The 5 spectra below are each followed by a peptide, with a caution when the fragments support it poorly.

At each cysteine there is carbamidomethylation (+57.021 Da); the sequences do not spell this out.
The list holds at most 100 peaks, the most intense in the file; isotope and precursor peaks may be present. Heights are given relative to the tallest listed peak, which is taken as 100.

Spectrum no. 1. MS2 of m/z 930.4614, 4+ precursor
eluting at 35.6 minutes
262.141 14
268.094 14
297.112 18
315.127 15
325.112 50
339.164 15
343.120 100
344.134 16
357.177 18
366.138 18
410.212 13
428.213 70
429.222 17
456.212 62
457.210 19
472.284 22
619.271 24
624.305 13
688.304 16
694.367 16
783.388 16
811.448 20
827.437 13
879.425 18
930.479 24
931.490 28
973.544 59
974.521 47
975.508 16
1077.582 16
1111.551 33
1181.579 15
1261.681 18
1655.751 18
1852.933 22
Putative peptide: Q(-nh3)SSGLYSLSSVVSVTSSSQPVTCNVAHPATNTKVDK (prob. 30%)
Annotation:
ion	m/z
b4	343.120
a5	428.213
b5	456.212
y9	973.544
b4-H2O	325.112
b6	619.271
y4-NH3	472.284
b7-H2O	688.304
b3-H2O	268.094
y2	262.141

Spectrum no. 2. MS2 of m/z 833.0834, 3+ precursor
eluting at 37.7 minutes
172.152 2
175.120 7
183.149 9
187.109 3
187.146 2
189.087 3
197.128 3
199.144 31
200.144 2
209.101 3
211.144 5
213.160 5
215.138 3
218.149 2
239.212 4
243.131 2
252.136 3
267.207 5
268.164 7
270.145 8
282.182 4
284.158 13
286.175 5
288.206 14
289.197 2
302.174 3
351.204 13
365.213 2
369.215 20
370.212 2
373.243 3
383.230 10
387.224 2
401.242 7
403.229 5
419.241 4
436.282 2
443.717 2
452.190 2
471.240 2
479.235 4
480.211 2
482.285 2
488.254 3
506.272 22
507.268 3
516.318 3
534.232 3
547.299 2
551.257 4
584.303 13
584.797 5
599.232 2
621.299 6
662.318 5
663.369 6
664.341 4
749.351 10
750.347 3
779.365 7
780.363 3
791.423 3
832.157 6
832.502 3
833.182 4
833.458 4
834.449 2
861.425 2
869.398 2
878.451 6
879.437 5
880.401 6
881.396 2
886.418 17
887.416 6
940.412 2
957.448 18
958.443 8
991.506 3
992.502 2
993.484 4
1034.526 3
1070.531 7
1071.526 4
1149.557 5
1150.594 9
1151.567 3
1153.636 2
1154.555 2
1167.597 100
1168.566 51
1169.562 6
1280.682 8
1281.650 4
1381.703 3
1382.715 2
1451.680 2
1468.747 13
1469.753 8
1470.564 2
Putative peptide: unidentified

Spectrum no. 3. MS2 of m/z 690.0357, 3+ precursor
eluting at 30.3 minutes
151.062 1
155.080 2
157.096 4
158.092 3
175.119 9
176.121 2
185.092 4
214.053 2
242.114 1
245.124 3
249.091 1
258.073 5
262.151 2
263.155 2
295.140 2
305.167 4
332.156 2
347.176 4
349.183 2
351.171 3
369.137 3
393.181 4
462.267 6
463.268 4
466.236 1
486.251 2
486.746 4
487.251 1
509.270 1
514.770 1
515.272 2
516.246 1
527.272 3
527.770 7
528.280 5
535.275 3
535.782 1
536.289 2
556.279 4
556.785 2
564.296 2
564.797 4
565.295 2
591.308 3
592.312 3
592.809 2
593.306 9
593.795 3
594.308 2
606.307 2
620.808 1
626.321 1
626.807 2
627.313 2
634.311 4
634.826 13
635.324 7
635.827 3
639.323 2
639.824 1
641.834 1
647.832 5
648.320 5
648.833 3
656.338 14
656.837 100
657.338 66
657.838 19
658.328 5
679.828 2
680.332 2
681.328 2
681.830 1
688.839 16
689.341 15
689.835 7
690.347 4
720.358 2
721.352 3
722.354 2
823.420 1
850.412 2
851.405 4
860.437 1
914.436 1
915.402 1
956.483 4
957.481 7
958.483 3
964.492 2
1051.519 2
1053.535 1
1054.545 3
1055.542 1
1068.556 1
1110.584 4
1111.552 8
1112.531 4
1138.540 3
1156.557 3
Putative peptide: DGWIQNLQLLMERFFR picked at isotope +2 (prob. 35%)
Annotation:
ion	m/z
y1	175.119
y1-NH3	158.092
b9-NH3	1051.519
y1 isotope	176.121
b9	1068.556

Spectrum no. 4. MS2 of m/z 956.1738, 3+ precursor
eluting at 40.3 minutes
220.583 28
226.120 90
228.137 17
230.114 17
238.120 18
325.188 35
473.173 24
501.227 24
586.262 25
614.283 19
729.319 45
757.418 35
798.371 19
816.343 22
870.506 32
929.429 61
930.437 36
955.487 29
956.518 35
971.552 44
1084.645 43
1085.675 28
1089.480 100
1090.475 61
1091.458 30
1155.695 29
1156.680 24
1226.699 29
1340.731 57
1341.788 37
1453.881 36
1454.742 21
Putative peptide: M(ox)AATQID(-h2o)SLCPQVINAALTLAARPQSK (prob. 20%) / M(ox)AAT(-h2o)QIDSLCPQVINAALTLAARPQSK (prob. 15%) / M(ox)AATQIDS(-h2o)LCPQVINAALTLAARPQSK (prob. 5%)
Annotation (top candidate):
ion	m/z
b10	1089.480
b9	929.429
b10 isotope	1090.475
y13	1340.731
b7	729.319
y9	971.552
y10	1084.645
b9 isotope	930.437
y7	757.418
y8	870.506
y11	1155.695
y12	1226.699
b8	816.343
b6-H2O	614.283

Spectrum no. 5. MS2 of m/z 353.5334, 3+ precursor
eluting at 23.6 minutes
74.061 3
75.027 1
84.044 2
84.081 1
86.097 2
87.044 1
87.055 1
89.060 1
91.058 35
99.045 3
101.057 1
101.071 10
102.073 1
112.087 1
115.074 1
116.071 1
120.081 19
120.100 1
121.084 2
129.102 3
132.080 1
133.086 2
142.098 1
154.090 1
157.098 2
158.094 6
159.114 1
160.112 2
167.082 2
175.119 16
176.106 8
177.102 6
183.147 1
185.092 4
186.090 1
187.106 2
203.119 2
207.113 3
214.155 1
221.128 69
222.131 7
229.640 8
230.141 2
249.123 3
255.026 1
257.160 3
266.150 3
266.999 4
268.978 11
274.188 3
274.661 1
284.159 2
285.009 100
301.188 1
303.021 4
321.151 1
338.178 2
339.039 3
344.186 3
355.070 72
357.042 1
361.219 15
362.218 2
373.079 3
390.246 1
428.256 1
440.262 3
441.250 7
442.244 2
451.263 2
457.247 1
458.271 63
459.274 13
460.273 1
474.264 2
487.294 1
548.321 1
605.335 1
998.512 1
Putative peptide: TRGREPSVR picked at isotope +1 (prob. 95%)
Elemental formula: C42H76N18O14
Annotation:
ion	m/z
y4-NH3 2+	221.128
y4	458.271
y1	175.119
y3	361.219
y4 isotope	459.274
y4 2+	229.640
y4-NH3	441.250
b3 2+	158.094
int(PS)	185.092
y4-H2O	440.262
y2	274.188
a1	74.061
y2-NH3	257.160
int(PSV-H2O)	266.150
int(PS-CO)	157.098
y4 2+ isotope	230.141
int(SV)	187.106
int(PSV)	284.159
int(PS-H2O)	167.082
b8 2+	442.244
immonium E-H2O	84.044
int(SV-CO)	159.114
immonium R-NH3	112.087
y4 2nd isotope	460.273

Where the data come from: The sample under study is from Mus musculus. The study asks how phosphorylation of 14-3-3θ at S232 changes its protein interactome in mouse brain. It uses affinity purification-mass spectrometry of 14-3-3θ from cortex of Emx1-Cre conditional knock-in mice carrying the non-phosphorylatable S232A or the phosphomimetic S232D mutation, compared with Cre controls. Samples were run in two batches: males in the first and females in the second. The proteins underwent trypsin digestion. Mass spectrometer: LTQ Orbitrap Velos. Fragmentation method: HCD.